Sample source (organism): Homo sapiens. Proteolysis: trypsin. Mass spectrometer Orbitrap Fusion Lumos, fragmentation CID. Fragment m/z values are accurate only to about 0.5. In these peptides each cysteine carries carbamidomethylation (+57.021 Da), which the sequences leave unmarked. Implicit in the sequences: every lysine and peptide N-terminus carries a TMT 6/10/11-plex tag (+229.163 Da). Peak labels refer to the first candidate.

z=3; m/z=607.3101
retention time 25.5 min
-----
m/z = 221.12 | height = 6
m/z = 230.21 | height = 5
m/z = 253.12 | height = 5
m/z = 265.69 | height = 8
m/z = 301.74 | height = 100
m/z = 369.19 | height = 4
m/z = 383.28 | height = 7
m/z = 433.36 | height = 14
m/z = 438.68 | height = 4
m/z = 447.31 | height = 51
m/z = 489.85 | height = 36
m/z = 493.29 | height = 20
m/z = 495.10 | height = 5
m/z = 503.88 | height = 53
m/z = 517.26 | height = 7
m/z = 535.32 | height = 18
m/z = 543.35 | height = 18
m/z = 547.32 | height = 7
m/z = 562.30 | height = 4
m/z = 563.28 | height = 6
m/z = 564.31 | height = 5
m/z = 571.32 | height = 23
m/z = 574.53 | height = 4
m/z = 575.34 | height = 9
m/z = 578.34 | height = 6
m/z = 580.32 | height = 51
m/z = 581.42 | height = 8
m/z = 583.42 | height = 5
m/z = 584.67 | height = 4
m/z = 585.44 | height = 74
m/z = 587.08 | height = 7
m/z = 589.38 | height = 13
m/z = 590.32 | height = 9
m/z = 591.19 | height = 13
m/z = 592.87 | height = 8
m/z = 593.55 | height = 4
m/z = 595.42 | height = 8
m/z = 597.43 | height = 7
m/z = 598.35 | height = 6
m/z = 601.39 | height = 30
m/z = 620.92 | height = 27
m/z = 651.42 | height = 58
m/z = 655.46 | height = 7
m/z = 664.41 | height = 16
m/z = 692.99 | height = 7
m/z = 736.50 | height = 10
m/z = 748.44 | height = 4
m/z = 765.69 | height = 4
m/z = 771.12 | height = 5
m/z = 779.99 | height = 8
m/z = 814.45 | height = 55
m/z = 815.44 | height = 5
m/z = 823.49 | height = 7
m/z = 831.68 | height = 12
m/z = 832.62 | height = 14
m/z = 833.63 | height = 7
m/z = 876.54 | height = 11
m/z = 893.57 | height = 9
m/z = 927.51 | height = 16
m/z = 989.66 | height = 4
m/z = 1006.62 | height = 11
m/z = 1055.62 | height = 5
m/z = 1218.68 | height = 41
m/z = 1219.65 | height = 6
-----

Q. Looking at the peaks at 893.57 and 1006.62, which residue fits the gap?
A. The distance between the peaks is 113.05, which fits the residue mass of leucine or isoleucine (L/I), 113.08.

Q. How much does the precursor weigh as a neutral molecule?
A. 1818.908 Da [(m/z − 1.00728) × 3].

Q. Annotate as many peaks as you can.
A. y5 at 493.29 | y6 +S at 580.32 | y7 +A at 651.42 | y8 +Y at 814.45 | y9 +L at 927.51 | y10 +Q at 1055.62 | y11 +Y at 1218.68 | b3 2+ +RTD at 301.74 | b4 2+ +Y at 383.28 | b5 +Q at 893.57 | b5 2+ at 447.31 | b6 +L at 1006.62 | b6 2+ at 503.88 | b7 2+ +Y at 585.44 | b8 2+ +A at 620.92 | b9 2+ +S at 664.41 | b10 2+ +G at 692.99 | b11 2+ +S at 736.50 | b12 2+ +S at 779.99 | b13 2+ +S at 823.49 | y6-H2O at 562.30 | y6-NH3 at 563.28 | b4-NH3 at 748.44 | b5-NH3 at 876.54 | b6-NH3 at 989.66 | b9-H2O 2+ at 655.46 | y6 isotope at 581.42 | y8 isotope at 815.44 | y11 isotope at 1219.65

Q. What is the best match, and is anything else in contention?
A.
  RTDYQLYASGSSSR - 99%

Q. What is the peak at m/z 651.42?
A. m/z: 651.42 | Ion: y7 | Description: the last 7 residues (ASGSSSR), charge 1+